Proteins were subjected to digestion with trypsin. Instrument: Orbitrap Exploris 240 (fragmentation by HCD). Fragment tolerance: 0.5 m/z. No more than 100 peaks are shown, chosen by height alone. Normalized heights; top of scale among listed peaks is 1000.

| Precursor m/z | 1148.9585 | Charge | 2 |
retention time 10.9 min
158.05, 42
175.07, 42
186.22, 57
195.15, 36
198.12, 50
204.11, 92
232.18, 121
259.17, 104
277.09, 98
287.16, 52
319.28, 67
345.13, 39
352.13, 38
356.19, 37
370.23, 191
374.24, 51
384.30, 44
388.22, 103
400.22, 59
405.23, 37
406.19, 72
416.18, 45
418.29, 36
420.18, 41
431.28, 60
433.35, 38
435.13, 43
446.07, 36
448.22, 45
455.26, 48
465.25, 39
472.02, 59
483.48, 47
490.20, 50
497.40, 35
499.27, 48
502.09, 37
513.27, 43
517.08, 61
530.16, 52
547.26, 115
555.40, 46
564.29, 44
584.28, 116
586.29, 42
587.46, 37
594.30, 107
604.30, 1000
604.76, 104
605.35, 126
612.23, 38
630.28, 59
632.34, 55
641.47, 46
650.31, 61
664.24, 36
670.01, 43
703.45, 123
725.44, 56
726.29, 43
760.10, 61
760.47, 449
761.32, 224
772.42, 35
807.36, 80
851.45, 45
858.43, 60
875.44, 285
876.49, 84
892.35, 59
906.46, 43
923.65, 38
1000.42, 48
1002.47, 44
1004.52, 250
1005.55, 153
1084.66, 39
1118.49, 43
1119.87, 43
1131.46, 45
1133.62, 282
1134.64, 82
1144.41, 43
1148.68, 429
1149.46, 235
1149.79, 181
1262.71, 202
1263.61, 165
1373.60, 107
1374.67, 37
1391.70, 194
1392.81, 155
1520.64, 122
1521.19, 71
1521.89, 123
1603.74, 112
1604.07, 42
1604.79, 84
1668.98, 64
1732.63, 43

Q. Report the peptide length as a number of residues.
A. Number of residues: 23.

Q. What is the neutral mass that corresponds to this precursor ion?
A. Using (m/z − 1.00728) × 2, the mass is 2295.902 Da.

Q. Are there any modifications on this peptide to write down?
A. Yes, as follows: oxidation on M8.

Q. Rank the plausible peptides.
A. LDGGGTEM(ox)EEEEEDGVGGGNSGR
ID confidence: 99%
Also possible: nothing close

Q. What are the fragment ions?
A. {"175.07": "y1 +R", "232.18": "y2 +G", "319.28": "y3 +S", "433.35": "y4 +N", "490.20": "y5 +G", "547.26": "y6 +G", "604.30": "y7 +G", "703.45": "y8 +V", "760.47": "y9 +G", "875.44": "y10 +D", "1004.52": "y11 +E", "1133.62": "y12 +E", "1262.71": "y13 +E", "1391.70": "y14 +E", "1520.64": "y15 +E", "400.22": "b5", "630.28": "b7 +TE", "906.46": "b9 +M(ox)E", "416.18": "y4-NH3", "586.29": "y7-H2O", "858.43": "y10-NH3", "1373.60": "y14-H2O", "1732.63": "b17-H2O", "761.32": "y9 isotope", "876.49": "y10 isotope", "1005.55": "y11 isotope", "1134.64": "y12 isotope", "1263.61": "y13 isotope", "1392.81": "y14 isotope"}

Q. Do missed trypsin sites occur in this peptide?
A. No site was missed.

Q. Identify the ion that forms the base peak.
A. The ion at m/z 604.30 is y7, corresponding to the last 7 residues (GGGNSGR), charge 1+.

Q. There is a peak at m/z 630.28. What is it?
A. What appears at m/z 630.28 is b7, namely the first 7 residues (LDGGGTE), charge 1+.

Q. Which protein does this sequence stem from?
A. Uncharacterized protein LOC409665 isoform X1 (LOC409665, A0A7M7MUX1), residues 323 to 345.